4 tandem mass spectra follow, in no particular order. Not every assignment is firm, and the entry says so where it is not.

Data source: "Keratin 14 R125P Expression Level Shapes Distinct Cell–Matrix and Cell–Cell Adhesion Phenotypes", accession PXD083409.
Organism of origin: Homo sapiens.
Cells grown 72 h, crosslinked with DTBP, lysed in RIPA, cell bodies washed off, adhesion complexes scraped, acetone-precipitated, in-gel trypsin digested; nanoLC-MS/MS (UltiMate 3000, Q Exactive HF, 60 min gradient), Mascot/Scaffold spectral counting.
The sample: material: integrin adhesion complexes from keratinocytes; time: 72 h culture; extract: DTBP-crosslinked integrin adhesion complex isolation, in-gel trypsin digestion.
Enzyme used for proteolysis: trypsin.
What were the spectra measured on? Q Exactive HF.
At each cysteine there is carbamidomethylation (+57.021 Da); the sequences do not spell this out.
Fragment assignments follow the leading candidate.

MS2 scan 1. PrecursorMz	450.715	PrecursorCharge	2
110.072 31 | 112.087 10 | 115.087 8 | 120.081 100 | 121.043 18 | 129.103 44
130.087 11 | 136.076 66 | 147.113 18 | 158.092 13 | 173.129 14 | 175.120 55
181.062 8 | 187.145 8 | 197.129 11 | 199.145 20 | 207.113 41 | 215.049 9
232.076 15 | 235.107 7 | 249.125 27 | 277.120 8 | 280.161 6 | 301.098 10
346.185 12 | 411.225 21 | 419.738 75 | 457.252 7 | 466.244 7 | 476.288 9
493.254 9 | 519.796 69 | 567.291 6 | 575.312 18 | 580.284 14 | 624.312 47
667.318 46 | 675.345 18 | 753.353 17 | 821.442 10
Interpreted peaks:
- 112.087: imm R-NH3
- 120.081: imm F
- 136.076: imm Y
- 158.092: y1-NH3
- 175.120: y1
- 249.125: a2
- 277.120: b2
- 466.244: y4
- 567.291: y5
- 624.312: y6
- 753.353: y7
Peptide call: FEGTGYAR (confidence 0.99)
PTMs: none | Elemental formula: C40H57N11O13 | Measured neutral mass: 899.415 Da | Cleavage: one end was not made by the enzyme

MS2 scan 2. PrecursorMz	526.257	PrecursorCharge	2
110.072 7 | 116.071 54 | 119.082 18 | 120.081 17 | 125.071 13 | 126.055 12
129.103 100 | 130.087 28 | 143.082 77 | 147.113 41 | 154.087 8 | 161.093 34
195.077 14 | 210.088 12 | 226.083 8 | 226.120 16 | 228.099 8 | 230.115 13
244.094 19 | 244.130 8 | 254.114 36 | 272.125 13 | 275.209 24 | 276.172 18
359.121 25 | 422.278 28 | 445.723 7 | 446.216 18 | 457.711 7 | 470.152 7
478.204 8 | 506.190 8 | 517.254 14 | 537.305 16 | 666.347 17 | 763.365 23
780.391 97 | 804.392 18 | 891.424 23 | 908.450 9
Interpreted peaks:
- 116.071: a1
- 120.081: imm F
- 129.103: y1-H2O
- 130.087: y1-NH3
- 147.113: y1
- 226.083: internal NE-H2O
- 244.094: internal NE
- 244.130: a2
- 254.114: b2-H2O
- 272.125: b2
- 275.209: y2
- 276.172: internal FK
- 359.121: internal NED
- 422.278: y3
- 445.723: y7-H2O++
- 446.216: y7-NH3++
- 506.190: internal NEDF
- 517.254: p-H2O++
- 537.305: y4
- 666.347: y5
- 763.365: y6-NH3
- 780.391: y6
- 891.424: y7-NH3
- 908.450: y7
Peptide call: [Acetyl]-TQNEDFKK (confidence 0.90)
PTMs: acetylation on the N-terminus | Elemental formula: C45H70N12O17 | Measured neutral mass: 1050.499 Da

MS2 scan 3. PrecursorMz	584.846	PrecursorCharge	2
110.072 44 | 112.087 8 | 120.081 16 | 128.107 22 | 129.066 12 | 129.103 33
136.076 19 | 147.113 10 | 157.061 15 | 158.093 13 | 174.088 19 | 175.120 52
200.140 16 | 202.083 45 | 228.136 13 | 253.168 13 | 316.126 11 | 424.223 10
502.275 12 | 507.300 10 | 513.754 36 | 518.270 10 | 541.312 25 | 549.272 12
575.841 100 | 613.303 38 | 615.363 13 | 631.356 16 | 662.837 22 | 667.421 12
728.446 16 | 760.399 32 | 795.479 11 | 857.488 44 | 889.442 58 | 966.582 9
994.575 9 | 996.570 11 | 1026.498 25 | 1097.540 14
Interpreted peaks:
- 112.087: imm R-NH3
- 128.107: a1
- 158.093: y1-NH3
- 175.120: y1
- 424.223: b3-NH3
- 502.275: y4
- 507.300: y8++
- 575.841: p-H2O++
- 615.363: y5
- 667.421: b5
- 728.446: y6
- 795.479: b6
- 857.488: y7
- 966.582: a8
- 994.575: b8
- 996.570: y8-NH3
Peptide call: [Acetyl]-IRELIQQAR (confidence 0.80)
Measured neutral mass: 1167.677 Da

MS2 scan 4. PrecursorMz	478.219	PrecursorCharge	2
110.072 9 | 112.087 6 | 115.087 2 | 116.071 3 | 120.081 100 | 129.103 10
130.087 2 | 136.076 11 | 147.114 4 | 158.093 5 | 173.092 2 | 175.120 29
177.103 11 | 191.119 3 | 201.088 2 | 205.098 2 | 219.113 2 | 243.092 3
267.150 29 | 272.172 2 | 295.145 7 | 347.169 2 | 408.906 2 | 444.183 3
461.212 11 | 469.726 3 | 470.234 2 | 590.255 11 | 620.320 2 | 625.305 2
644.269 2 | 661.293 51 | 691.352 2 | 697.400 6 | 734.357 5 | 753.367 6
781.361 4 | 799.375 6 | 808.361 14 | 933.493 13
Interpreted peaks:
- 112.087: imm R-NH3
- 120.081: imm F
- 158.093: y1-NH3
- 173.092: internal AE-CO
- 175.120: y1
- 191.119: internal FA-CO
- 201.088: internal AE
- 219.113: internal FA
- 267.150: a2
- 295.145: b2
- 347.169: y3
- 444.183: y4-NH3
- 461.212: y4
- 590.255: y5
- 644.269: y6-NH3
- 661.293: y6
- 808.361: y7
Peptide call: FFAENGDR (confidence 0.99)
PTMs: none | Elemental formula: C42H58N12O14 | Measured neutral mass: 954.423 Da | Cleavage: one end was not made by the enzyme